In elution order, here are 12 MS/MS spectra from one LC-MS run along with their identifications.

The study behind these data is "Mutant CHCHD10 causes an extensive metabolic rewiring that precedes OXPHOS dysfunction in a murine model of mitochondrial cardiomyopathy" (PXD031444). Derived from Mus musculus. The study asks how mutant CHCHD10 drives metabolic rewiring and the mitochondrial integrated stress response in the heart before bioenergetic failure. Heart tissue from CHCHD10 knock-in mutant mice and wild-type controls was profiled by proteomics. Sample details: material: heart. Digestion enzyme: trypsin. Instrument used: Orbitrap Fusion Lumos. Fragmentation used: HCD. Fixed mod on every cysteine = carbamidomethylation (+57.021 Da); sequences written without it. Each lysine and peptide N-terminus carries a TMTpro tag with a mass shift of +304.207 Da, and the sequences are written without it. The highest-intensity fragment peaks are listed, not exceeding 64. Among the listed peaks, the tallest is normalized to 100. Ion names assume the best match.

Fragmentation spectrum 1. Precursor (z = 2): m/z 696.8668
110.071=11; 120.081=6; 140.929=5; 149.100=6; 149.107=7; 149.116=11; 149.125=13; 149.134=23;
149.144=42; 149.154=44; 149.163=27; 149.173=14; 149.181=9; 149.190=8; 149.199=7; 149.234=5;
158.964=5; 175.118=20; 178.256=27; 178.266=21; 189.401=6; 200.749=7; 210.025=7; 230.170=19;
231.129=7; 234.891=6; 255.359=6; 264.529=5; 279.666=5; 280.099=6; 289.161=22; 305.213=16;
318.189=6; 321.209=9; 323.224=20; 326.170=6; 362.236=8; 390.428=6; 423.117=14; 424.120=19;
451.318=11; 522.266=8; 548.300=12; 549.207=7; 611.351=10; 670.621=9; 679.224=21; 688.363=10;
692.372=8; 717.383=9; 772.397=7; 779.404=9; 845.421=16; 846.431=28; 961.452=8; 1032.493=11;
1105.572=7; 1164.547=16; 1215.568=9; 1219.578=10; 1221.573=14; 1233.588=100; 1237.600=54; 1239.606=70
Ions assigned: y1+ +R 175.118 | y3+ +GG 289.161 | y8+ 772.397 | b1+ +G 362.236 | b2+ +C 522.266 | b4+ +VA 692.372 | b5+ +S 779.404 | tag ion 305.213
Proposed peptide: GCVASPVEGGR
Match probability: 0.90
Chemical formula: C51[13C]7H98N16[15N]2O19S
Calculated monoisotopic mass: 1391.7152 Da
Precursor error: +2.8 ppm
Bond coverage: 7 of 10
Organism: Mus musculus

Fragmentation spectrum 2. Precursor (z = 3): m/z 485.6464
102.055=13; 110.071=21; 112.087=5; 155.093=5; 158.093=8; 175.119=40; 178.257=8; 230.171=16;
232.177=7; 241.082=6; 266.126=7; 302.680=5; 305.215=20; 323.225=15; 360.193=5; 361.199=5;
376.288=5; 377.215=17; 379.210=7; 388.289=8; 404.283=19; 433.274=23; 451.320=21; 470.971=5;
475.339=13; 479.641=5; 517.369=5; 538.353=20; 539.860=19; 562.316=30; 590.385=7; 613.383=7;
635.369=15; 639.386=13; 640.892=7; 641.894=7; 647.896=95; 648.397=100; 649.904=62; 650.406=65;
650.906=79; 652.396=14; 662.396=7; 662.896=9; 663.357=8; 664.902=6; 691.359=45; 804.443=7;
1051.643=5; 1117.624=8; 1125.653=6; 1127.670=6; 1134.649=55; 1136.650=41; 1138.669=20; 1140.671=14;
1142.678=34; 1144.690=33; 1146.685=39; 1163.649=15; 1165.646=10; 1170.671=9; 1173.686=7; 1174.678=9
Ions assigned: y1+ +R 175.119 | y3+ +TT 377.215 | y6+ +IKE 1051.643 | b1+ +V 404.283 | b2+ +I 517.369 | b3++ +K 475.339 | b4++ +E 539.860 | b5++ +T 590.385 | y1-NH3+ 158.093 | a1+ 376.288 | p-H2O+++ 479.641 | imm(E) 102.055 | imm(R-NH3) 112.087 | tag ion 305.215
Proposed peptide: VIKETTR
Match probability: 0.90
Chemical formula: C52[13C]14H117N13[15N]4O18
Calculated monoisotopic mass: 1453.9114 Da
Precursor error: +4.1 ppm
Bond coverage: 6 of 6
Organism: Mus musculus

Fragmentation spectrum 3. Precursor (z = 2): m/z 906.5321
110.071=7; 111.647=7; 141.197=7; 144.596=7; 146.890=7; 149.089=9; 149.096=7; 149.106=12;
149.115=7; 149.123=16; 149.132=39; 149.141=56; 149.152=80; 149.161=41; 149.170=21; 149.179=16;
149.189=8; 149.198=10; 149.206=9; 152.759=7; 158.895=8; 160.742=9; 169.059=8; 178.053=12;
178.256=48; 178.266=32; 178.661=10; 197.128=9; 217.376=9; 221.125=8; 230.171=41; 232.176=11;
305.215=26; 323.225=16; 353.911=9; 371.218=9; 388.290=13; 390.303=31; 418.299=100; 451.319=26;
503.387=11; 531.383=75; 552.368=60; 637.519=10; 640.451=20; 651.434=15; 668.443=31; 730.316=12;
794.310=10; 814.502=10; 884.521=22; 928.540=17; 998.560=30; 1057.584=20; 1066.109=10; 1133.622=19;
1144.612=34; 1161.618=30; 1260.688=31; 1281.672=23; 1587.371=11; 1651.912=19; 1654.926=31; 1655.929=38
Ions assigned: y1+ +K 451.319 | y2+ +T 552.368 | y3+ +V 651.434 | y4+ +Y 814.502 | y5+ +N 928.540 | y6+ +E 1057.584 | y7+ +S 1144.612 | y8+ +H 1281.672 | b1+ +L 418.299 | b2+ +L 531.383 | b3+ +H 668.443 | b5+ +SE 884.521 | b6+ +N 998.560 | b7+ +Y 1161.618 | b8+ +V 1260.688 | a1+ 390.303 | a2+ 503.387 | a3+ 640.451 | a7+ 1133.622 | imm(H) 110.071 | tag ion 305.215
Proposed peptide: LLHSENYVTK
Match probability: 0.99
Chemical formula: C70[13C]14H136N16[15N]4O23
Calculated monoisotopic mass: 1811.0438 Da
Precursor error: +3.2 ppm
Bond coverage: 9 of 9
Organism: Mus musculus

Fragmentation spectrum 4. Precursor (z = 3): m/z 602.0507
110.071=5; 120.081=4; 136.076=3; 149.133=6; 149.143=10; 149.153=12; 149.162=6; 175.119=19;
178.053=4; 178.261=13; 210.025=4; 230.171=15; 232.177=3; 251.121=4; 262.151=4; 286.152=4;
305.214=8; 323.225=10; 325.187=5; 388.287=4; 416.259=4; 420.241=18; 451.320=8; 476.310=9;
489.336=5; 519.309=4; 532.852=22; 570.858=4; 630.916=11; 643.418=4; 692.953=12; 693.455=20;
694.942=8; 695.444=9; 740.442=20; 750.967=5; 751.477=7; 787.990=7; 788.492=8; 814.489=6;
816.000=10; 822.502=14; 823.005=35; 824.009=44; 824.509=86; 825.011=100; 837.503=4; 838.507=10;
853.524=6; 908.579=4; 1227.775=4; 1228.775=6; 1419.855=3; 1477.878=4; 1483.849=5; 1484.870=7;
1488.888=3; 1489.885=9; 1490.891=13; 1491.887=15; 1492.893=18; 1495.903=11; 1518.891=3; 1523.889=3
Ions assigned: y1+ +R 175.119 | y3+ +LQ 416.259 | y6+ +PVQ 740.442 | y7+ +L 853.524 | y8++ +K 643.418 | y9++ +V 692.953 | b1+ +D 420.241 | b2+ +V 519.309 | b3++ +K 476.310 | b4++ +L 532.852 | b6++ +PV 630.916 | b7++ +Q 694.942 | b8++ +L 751.477 | y2-NH3+ 286.152 | tag ion 305.214 | y9++ isotope 693.455 | b7++ isotope 695.444
Proposed peptide: DVKLPVQLQR
Match probability: 0.99
Chemical formula: C69[13C]14H144N18[15N]4O21
Calculated monoisotopic mass: 1803.1227 Da
Precursor error: +4.2 ppm
Bond coverage: 8 of 9
Organism: Mus musculus

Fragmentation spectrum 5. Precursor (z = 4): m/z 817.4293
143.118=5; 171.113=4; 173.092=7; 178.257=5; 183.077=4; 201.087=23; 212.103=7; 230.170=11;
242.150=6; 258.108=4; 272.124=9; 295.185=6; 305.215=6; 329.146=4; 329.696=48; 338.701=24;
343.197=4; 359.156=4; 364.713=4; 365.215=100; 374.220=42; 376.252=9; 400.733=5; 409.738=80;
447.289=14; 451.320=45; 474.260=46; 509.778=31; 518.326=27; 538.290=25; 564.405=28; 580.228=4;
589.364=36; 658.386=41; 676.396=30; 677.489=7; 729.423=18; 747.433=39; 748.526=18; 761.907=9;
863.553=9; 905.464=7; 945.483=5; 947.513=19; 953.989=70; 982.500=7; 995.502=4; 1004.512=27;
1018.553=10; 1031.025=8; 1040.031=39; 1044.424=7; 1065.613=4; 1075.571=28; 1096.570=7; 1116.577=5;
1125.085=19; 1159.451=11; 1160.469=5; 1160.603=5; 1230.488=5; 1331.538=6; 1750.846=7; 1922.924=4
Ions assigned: y1+ +K 451.320 | y2+ +L 564.405 | y3+ +L 677.489 | y4+ +A 748.526 | y5+ +D 863.553 | y7+ +SD 1065.613 | y11++ 761.907 | y14++ +GTE 905.464 | y15++ +P 953.989 | y16++ +T 1004.512 | y17++ +A 1040.031 | y18++ +I 1096.570 | y19++ +G 1125.085 | y20++ +A 1160.603 | b1+ +A 376.252 | b2+ +A 447.289 | b3+ +A 518.326 | b4+ +A 589.364 | b5+ +S 676.396 | b6+ +A 747.433 | b8+ +AE 947.513 | b9+ +A 1018.553 | b10+ +G 1075.571 | y15-NH3++ 945.483 | y16-H2O++ 995.502 | y17-H2O++ 1031.025 | y19-NH3++ 1116.577 | b5-H2O+ 658.386 | b6-H2O+ 729.423 | int. GI-CO 143.118 | int. GI 171.113 | int. AT 173.092 | int. AE-H2O 183.077 | int. AE 201.087 | int. AGI 242.150 | int. EAG 258.108 | int. AAE 272.124 | int. AEAG 329.146 | int. GIAT 343.197 | int. SAAE 359.156 | tag ion 305.215
Proposed peptide: AAAASAAEAGIATPGTEGERDSDDALLK
Match probability: 0.99
Chemical formula: C125[13C]14H230N34[15N]4O51
Calculated monoisotopic mass: 3265.6923 Da
Precursor error: -1.3 ppm
Bond coverage: 20 of 27

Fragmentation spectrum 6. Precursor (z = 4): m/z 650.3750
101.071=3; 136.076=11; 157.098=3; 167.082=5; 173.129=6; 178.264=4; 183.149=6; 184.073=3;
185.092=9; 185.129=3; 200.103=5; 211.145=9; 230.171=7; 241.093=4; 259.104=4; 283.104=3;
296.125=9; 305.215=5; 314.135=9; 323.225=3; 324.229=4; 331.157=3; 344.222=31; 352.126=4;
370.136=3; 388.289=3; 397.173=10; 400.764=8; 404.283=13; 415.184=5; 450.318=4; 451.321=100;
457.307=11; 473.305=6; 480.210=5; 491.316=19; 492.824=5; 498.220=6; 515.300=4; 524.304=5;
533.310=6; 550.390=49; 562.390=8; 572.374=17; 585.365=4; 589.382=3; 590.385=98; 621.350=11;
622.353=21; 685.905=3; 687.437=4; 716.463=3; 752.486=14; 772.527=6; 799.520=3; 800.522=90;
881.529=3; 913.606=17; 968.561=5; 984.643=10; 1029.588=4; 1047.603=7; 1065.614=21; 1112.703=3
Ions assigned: y1+ +K 451.321 | y2+ +V 550.390 | y4+ +TT 752.486 | y5+ +E 881.529 | y6+ +S 968.561 | y7+ +P 1065.614 | y7++ 533.310 | b1+ +V 404.283 | b2+ +S 491.316 | b3+ +V 590.385 | b4+ +P 687.437 | b5+ +L 800.522 | b6+ +I 913.606 | b7+ +A 984.643 | b8+ +Q 1112.703 | y7-H2O+ 1047.603 | y7-H2O++ 524.304 | b2-H2O+ 473.305 | b3-H2O+ 572.374 | a3+ 562.390 | a5+ 772.527 | int. PS-CO 157.098 | int. PS-H2O 167.082 | int. PL-CO 183.149 | int. PS 185.092 | int. IA 185.129 | int. AQ 200.103 | int. PL 211.145 | int. GNS-H2O 241.093 | int. GNS 259.104 | int. PSE-H2O 296.125 | int. PSE 314.135 | int. PLI 324.229 | int. PSET 415.184 | imm(Q) 101.071 | imm(Y) 136.076 | tag ion 305.215
Proposed peptide: VSVPLIAQGNSYPSETTVK
Match probability: 0.99
Chemical formula: C104[13C]14H194N24[15N]4O36
Calculated monoisotopic mass: 2597.4562 Da
Precursor error: +5.7 ppm
Bond coverage: 14 of 18
Organism: Mus musculus

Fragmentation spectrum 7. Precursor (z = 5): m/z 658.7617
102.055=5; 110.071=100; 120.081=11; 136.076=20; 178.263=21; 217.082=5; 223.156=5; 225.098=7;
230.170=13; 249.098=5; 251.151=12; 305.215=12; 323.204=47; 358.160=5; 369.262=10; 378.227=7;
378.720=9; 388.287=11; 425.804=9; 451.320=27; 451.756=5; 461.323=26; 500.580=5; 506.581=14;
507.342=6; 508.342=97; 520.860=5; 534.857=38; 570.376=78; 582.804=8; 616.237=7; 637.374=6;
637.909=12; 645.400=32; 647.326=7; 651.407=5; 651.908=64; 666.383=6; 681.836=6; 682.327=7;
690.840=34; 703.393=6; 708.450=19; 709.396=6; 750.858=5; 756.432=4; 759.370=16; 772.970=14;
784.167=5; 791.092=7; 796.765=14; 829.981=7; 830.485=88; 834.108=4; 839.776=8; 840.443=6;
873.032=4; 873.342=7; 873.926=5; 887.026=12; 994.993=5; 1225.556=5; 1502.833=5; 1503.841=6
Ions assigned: y1+ +K 451.320 | y2+ +G 508.342 | y3+ +H 645.400 | y3++ 323.204 | y5++ +EQ 451.756 | y7++ +FD 582.804 | y8++ +E 647.326 | y9++ +S 690.840 | y10++ +H 759.370 | y10+++ 506.581 | b1++ +K 369.262 | b2++ +L 425.804 | b3++ +A 461.323 | b4++ +F 534.857 | b5++ +A 570.376 | b6++ +Y 651.908 | b7++ +L 708.450 | b8++ +E 772.970 | b9++ +D 830.485 | b10++ +L 887.026 | b11+++ +H 637.374 | b12+++ +S 666.383 | b13+++ +E 709.396 | b15+++ +FD 796.765 | b16+++ +E 839.776 | y4-NH3+ 756.432 | y4-NH3++ 378.720 | y9-H2O++ 681.836 | y9-NH3++ 682.327 | y10-NH3++ 750.858 | int. SE 217.082 | int. LH-CO 223.156 | int. HS 225.098 | int. LH 251.151 | int. LED 358.160 | imm(E) 102.055 | imm(H) 110.071 | imm(F) 120.081 | imm(Y) 136.076 | tag ion 305.215
Proposed peptide: KLAFAYLEDLHSEFDEQHGK
Match probability: 0.99
Chemical formula: C132[13C]21H232N30[15N]6O43
Calculated monoisotopic mass: 3288.7601 Da
Precursor error: +3.7 ppm
Bond coverage: 18 of 19
Organism: Mus musculus

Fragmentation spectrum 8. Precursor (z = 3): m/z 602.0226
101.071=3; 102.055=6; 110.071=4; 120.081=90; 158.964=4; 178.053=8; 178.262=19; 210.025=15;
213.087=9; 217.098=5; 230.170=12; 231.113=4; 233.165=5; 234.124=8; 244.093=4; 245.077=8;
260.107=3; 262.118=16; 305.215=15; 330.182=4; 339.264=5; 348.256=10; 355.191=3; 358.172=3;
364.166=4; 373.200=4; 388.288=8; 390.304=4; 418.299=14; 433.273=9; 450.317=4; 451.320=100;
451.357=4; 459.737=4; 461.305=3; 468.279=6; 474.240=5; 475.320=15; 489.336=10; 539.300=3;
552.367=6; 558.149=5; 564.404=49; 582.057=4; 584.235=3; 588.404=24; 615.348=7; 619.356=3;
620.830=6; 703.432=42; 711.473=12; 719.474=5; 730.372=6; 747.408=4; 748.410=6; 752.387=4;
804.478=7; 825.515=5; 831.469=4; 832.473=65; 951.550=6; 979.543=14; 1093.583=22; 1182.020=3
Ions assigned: y1+ +K 451.320 | y2+ +I 564.404 | y3+ +F 711.473 | y4+ +N 825.515 | b1+ +L 418.299 | b2+ +G 475.320 | b3+ +L 588.404 | b4+ +D 703.432 | b5+ +E 832.473 | b6+ +F 979.543 | b7+ +N 1093.583 | a1+ 390.304 | a5+ 804.478 | a6+ 951.550 | int. FN-CO 234.124 | int. DE 245.077 | int. FN 262.118 | imm(E) 102.055 | imm(F) 120.081 | tag ion 305.215
Proposed peptide: LGLDEFNFIK
Match probability: 0.99
Chemical formula: C73[13C]14H136N14[15N]4O22
Calculated monoisotopic mass: 1803.0428 Da
Precursor error: +1.8 ppm
Bond coverage: 9 of 9
Organism: Mus musculus

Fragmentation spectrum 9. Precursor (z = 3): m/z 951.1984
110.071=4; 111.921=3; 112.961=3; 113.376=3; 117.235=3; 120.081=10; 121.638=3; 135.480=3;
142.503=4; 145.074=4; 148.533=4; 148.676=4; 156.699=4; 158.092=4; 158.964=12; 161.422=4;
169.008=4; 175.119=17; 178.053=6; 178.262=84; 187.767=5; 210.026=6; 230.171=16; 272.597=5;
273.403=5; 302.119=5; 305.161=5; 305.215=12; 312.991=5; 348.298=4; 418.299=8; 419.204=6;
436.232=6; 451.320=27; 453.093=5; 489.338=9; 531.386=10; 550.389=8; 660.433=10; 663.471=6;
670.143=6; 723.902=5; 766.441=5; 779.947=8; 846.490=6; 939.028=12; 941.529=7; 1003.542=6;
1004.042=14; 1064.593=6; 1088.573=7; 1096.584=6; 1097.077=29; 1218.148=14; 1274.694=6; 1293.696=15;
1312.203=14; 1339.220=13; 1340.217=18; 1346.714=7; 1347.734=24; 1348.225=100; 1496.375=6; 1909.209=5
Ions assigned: y1+ +R 175.119 | y3+ +NF 436.232 | y11+ 1293.696 | y16++ 939.028 | y17++ +E 1003.542 | y19++ +GE 1096.584 | b1+ +L 418.299 | b2+ +L 531.386 | b3+ +E 660.433 | b5+ +GE 846.490 | b11++ 779.947 | b21++ 1339.220 | y1-NH3+ 158.092 | y2-NH3+ 305.161 | y3-NH3+ 419.204 | b16-NH3++ 1064.593 | imm(F) 120.081 | tag ion 305.215 | y17++ isotope 1004.042
Proposed peptide: LLEGEESRINLPIQTFSALNFR
Match probability: 0.90
Chemical formula: C122[13C]7H208N32[15N]2O38
Calculated monoisotopic mass: 2850.5564 Da
Precursor error: +5.9 ppm
Bond coverage: 8 of 21
Organism: Mus musculus

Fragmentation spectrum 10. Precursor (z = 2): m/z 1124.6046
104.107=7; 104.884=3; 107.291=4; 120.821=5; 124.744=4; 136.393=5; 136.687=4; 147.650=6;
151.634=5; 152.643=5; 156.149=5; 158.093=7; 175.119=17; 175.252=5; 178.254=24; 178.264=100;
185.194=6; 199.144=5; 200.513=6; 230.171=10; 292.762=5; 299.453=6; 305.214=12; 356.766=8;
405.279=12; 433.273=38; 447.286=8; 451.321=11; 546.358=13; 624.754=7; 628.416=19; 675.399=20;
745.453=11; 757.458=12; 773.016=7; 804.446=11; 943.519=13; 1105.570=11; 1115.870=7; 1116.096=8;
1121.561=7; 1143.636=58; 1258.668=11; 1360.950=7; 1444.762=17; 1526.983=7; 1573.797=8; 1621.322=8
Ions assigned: y1+ +R 175.119 | y5+ 628.416 | y6+ +E 757.458 | y8+ +GE 943.519 | y10+ +SL 1143.636 | y11+ +D 1258.668 | y13+ +SV 1444.762 | y14+ +E 1573.797 | b1+ +Q 433.273 | b2+ +L 546.358 | b3+ +E 675.399 | b4+ +E 804.446 | b7+ +SVD 1105.570 | y1-NH3+ 158.093 | a1+ 405.279 | p-NH3++ 1116.096 | tag ion 305.214
Proposed peptide: QLEESVDSLGEELVQLR
Match probability: 0.99
Chemical formula: C90[13C]7H163N23[15N]2O35
Calculated monoisotopic mass: 2247.1919 Da
Precursor error: +1.2 ppm
Bond coverage: 10 of 16
Organism: Mus musculus

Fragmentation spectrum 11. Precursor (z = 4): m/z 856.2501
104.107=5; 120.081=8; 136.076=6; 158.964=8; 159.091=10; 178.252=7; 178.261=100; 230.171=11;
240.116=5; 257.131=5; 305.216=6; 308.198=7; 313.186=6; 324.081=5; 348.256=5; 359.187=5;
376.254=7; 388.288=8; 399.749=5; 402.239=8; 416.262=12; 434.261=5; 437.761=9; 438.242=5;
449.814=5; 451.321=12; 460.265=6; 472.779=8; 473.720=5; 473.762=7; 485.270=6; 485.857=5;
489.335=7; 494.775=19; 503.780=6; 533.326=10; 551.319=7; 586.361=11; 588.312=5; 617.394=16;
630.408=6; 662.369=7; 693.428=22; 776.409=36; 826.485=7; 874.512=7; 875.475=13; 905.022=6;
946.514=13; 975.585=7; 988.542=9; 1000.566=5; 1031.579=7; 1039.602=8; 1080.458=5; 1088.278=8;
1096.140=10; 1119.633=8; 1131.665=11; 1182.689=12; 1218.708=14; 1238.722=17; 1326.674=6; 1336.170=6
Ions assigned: y1+ +K 451.321 | y13++ 1039.602 | y14++ +L 1096.140 | y15++ +A 1131.665 | y17++ +IT 1238.722 | b1+ +E 434.261 | b2+ +V 533.326 | b3+ +E 662.369 | b4+ +N 776.409 | b5+ +V 875.475 | b6+ +A 946.514 | imm(Y) 136.076 | tag ion 305.216
Proposed peptide: EVENVAITALEGLKGDLAGRYYK
Match probability: 0.90
Chemical formula: C136[13C]21H256N32[15N]6O45
Calculated monoisotopic mass: 3420.9438 Da
Precursor error: +8.0 ppm
Bond coverage: 10 of 22
Organism: Mus musculus

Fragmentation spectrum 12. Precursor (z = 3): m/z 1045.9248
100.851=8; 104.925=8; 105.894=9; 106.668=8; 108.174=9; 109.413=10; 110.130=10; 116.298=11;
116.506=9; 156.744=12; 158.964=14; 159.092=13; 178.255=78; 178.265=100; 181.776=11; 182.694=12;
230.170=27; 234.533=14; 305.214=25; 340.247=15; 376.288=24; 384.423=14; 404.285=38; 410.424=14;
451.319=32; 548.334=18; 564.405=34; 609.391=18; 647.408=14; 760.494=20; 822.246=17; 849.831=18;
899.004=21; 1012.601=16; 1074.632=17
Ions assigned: y1+ +K 451.319 | y2+ +L 564.405 | y6+ 1012.601 | b1+ +V 404.285 | b3+ +GS 548.334 | b4+ +V 647.408 | b5+ +L 760.494 | b8+ +QEG 1074.632 | a1+ 376.288 | tag ion 305.214
Proposed peptide: VGSVLQEGCEKISQLYGDLK
Match probability: 0.90
Chemical formula: C120[13C]21H234N28[15N]6O42S
Calculated monoisotopic mass: 3134.7467 Da
Precursor error: +1.9 ppm
Bond coverage: 8 of 19
Organism: Mus musculus